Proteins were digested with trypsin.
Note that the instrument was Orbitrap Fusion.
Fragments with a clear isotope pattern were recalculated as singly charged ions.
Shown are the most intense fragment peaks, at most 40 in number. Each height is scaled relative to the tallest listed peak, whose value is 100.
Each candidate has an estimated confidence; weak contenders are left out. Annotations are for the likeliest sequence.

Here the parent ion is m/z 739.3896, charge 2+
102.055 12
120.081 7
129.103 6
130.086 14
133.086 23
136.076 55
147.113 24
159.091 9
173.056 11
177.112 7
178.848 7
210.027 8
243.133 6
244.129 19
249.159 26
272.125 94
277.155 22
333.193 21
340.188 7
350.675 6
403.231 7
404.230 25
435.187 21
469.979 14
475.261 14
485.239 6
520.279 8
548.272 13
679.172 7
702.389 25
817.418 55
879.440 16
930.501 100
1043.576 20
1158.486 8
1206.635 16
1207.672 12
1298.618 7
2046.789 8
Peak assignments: 129.103 y1-H2O, 130.086 y1-NH3, 136.076 Imm-Y, 147.113 y1, 159.091 Imm-W, 173.056 b2, 244.129 a3, 249.159 internal YL-CO, 272.125 b3, 277.155 internal YL, 333.193 y2, 404.230 y3, 435.187 b4, 475.261 y4, 520.279 a5, 548.272 b5, 702.389 y7, 817.418 y8, 930.501 y9, 1043.576 y10, 1206.635 y11
Match: DGVYLLDGGLAAWK (very strong)
Precursor mass error: +2.3 ppm
Explained intensity: 78%
Bonds covered: 10 of 13
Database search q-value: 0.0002
Observed mass: 1476.765 Da
Residues the ladder does not order: D1-G2, G8-L10